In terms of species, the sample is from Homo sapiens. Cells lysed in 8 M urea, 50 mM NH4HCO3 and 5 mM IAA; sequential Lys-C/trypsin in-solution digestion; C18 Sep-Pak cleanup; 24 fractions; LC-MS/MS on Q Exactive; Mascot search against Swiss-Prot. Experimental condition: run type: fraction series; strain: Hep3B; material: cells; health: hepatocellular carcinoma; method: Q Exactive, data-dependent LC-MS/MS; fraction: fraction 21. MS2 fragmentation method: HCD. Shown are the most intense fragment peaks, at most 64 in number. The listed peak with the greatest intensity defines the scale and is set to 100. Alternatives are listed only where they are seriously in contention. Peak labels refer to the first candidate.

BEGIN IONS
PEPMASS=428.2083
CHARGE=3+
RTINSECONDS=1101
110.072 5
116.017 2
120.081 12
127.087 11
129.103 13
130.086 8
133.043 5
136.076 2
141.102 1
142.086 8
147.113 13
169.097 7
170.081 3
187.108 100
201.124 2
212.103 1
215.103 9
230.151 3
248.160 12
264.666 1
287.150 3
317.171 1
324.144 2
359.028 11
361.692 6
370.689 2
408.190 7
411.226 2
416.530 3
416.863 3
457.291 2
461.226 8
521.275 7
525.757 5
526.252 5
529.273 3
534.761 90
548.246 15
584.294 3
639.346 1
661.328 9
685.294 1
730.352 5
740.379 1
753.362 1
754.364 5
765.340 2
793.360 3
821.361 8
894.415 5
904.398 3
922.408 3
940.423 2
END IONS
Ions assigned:
  187.108 a2
  534.761 y8(2+)
  548.246 internal FRED
  147.113 y1
  129.103 y1-H2O
  120.081 F immonium
  248.160 y2
  215.103 b2
  130.086 y1-NH3
  461.226 y7(2+)
  408.190 y3
  521.275 y4
  133.043 C(cam) immonium
  525.757 y8-H2O(2+)
  526.252 y8-NH3(2+)
  230.151 y2-H2O
  584.294 y9(2+)
  765.340 y6
Candidates:
1. DVFREDLC[Carbamidomethyl]TK (99%)
Mods: carbamidomethylation on C8
Molecular formula: C54H87N15O19S
Monoisotopic mass: 1281.6023 Da
Cleavages seen: 8 of 9
Organism: Homo sapiens
Order not fixed by the main ion series: E5-D6